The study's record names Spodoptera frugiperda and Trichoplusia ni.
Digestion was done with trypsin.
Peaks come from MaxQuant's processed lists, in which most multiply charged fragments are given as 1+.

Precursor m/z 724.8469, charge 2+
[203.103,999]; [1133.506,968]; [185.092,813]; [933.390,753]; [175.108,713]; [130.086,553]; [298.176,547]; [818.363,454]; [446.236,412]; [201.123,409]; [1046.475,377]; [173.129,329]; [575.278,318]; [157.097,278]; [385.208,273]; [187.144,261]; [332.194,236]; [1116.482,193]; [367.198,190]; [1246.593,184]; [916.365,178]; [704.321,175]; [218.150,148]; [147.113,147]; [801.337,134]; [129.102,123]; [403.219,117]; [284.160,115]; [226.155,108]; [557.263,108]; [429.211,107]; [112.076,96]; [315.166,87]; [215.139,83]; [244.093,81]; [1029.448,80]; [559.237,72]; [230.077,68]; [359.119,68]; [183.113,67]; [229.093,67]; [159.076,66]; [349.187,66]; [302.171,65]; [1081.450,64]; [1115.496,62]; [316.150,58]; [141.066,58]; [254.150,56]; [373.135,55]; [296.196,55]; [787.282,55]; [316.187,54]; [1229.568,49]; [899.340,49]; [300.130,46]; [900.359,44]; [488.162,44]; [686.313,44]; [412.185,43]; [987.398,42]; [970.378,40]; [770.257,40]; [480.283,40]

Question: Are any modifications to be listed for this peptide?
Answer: None to report.

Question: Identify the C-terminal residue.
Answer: Lysine, K.

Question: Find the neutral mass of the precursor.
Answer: It comes to 1447.679 Da, via (m/z − 1.00728) × 2.

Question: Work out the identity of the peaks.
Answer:
y1 +K	147.11
y2 +A	218.15
y3 +N	332.19
y4 +N	446.24
y5 +E	575.28
y6 +E	704.32
y7 +N	818.36
y8 +D	933.39
y9 +L	1046.48
y10 +S	1133.51
y11 +I	1246.59
b2 +TT	203.10
b3 +I	316.19
b4 +S	403.22
y1-H2O	129.10
y1-NH3	130.09
y2-NH3	201.12
y3-NH3	315.17
y4-NH3	429.21
y5-H2O	557.26
y6-H2O	686.31
y7-NH3	801.34
y8-NH3	916.37
y9-NH3	1029.45
y10-H2O	1115.50
y10-NH3	1116.48
y11-NH3	1229.57
b2-H2O	185.09
b3-H2O	298.18
b4-H2O	385.21
a2	175.11
TI-CO internal	187.14
TI internal	215.14
NN internal	229.09
DN internal	230.08
NE internal	244.09
TIS-H2O internal	284.16
NNA internal	300.13
TIS internal	302.17
SLD internal	316.15
DNE internal	359.12
NEE internal	373.14
DNEE internal	488.16

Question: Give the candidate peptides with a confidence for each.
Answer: {"TTISLDNEENNAK": "99%"}